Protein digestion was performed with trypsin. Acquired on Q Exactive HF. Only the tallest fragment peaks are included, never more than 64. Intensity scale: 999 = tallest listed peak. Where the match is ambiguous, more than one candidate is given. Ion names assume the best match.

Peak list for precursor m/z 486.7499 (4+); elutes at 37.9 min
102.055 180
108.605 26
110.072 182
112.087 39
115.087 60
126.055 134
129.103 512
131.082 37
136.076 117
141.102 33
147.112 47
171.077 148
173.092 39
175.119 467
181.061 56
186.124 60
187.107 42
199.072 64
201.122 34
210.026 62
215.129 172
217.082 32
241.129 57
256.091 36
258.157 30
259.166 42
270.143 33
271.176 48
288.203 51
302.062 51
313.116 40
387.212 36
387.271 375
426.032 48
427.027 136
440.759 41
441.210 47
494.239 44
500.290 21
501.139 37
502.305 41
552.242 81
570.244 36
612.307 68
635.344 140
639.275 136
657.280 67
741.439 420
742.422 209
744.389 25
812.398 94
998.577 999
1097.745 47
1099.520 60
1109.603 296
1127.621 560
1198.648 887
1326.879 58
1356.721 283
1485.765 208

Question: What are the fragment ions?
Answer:
175.119: y1 +R
288.203: y2 +I
387.271: y3 +V
502.305: y4 +D
998.577: y9
1127.621: y10 +E
1198.648: y11 +A
635.344: y12²⁺ +A
1356.721: y13 +S
1485.765: y14 +E
217.082: b2 +ES
271.176: y2-NH3
440.759: y8-NH3²⁺
1109.603: y10-H2O
199.072: b2-H2O
256.091: b3-H2O
313.116: b4-H2O
441.210: b5-H2O
570.244: b6-H2O
657.280: b7-H2O
102.055: a1
186.124: int GK
258.157: int TR
112.087: imm R-NH3

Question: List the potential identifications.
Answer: ESGGKESAAETRPAADVIR
ID confidence: confident

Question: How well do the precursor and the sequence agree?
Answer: Calc. m/z 486.7500, error -0.2 ppm.

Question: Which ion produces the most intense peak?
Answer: The peak at m/z 998.577 is the ion y9, which here means the last 9 residues (TRPAADVIR), charge 1+.